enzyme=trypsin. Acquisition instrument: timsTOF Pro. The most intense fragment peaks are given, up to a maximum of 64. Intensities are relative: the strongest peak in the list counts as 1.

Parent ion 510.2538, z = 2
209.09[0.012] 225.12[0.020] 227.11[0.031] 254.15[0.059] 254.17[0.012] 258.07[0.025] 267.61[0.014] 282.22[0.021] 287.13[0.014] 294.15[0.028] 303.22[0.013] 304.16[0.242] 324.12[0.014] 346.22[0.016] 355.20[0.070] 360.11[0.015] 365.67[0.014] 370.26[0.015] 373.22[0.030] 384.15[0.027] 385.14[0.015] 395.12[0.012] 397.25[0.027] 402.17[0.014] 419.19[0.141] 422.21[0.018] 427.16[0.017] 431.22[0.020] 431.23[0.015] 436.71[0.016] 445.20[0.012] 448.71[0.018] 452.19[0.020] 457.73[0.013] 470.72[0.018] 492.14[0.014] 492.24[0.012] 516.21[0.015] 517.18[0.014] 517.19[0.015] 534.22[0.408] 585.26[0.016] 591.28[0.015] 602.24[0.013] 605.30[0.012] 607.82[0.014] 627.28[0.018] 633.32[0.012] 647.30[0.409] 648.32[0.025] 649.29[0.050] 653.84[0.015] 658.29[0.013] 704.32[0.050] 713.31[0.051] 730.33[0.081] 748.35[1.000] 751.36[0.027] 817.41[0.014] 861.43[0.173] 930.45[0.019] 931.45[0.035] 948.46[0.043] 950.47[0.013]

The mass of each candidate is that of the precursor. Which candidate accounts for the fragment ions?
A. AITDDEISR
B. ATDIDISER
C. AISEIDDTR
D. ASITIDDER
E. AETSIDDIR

D

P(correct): 99%
Peak labels: 254.15 b3-18; 267.61 y4^2; 287.13 y2-17; 304.16 y2; 355.20 b4-18; 365.67 y6-18^2; 373.22 b4; 402.17 y3-17; 419.19 y3; 422.21 y7-18^2; 431.22 y7^2; 516.21 y4-18; 517.19 y4-17; 534.22 y4; 647.30 y5; 730.33 y6-18; 748.35 y6; 861.43 y7; 930.45 y8-18; 931.45 y8-17; 948.46 y8